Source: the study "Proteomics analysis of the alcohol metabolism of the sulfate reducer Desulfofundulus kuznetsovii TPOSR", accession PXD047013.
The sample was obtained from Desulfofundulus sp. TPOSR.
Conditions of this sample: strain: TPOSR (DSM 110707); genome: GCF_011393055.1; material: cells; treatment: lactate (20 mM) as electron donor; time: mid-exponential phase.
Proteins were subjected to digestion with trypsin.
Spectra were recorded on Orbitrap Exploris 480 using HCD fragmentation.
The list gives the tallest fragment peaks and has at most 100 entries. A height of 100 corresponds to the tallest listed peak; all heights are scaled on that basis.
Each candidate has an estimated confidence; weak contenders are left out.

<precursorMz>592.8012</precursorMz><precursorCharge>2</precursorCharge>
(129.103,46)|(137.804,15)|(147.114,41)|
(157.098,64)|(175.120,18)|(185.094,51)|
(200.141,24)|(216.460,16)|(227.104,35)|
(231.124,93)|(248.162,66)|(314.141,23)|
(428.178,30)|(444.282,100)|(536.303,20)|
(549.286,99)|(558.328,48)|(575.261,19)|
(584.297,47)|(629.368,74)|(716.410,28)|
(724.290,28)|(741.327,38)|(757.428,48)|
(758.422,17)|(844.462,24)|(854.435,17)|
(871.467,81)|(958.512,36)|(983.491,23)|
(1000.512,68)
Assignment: SPENQANPVTK (0.99)
Molecular formula: C49H81N15O19 | Monoisotopic mass: 1183.5833 Da | Cleavages seen: 9 of 10 | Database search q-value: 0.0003 | Protein: FecR family protein (SAMN02745219_00178, A0A1M6AKB5) | Location: 32-42 | Observed mass: 1183.588 Da | Stretches of unproven order: P8-V9
Assignments: 129.103: y(1)-H2O, 147.114: y(1), 157.098: a(2), 185.094: b(2), 227.104: int. PE, 248.162: y(2), 314.141: b(3), 428.178: b(4), 444.282: y(4), 549.286: y(10)^2, 558.328: y(5), 584.297: precursor-NH3^2, 629.368: y(6), 724.290: b(7)-NH3, 741.327: b(7), 757.428: y(7), 854.435: y(8)-NH3, 871.467: y(8), 983.491: y(9)-NH3, 1000.512: y(9)